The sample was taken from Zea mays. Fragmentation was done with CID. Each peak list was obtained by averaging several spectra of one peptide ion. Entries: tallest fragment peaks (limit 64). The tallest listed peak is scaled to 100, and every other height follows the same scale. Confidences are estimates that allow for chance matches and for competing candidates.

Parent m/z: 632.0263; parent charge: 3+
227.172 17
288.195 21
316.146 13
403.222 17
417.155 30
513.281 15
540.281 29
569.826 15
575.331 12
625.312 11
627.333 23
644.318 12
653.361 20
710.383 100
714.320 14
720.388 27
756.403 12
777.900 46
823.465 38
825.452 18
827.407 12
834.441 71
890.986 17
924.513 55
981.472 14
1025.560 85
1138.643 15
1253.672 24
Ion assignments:
| m/z | ion |
|---|---|
| 288.20 | y2 +LR |
| 403.22 | y3 +D |
| 540.28 | y4 +H |
| 653.36 | y5 +L |
| 710.38 | y6 +G |
| 823.47 | y7 +I |
| 924.51 | y8 +T |
| 1025.56 | y9 +T |
| 513.28 | y9++ |
| 1138.64 | y10 +I |
| 569.83 | y10++ |
| 1253.67 | y11 +D |
| 627.33 | y11++ |
| 720.39 | y13++ +SV |
| 777.90 | y14++ +D |
| 834.44 | y15++ +I |
| 890.99 | y16++ +I |
| 227.17 | b2 +II |
| 756.40 | b7 |
| 316.15 | int IDS |
| 417.16 | int DSVD |
Suggested sequence: IIIDSVDITTIGLHDLR
Assignment confidence: 0.99
Also possible: none
Formula: C84H144N22O27; Theoretical neutral mass: 1893.0571 Da; Cleavages seen: 14 of 16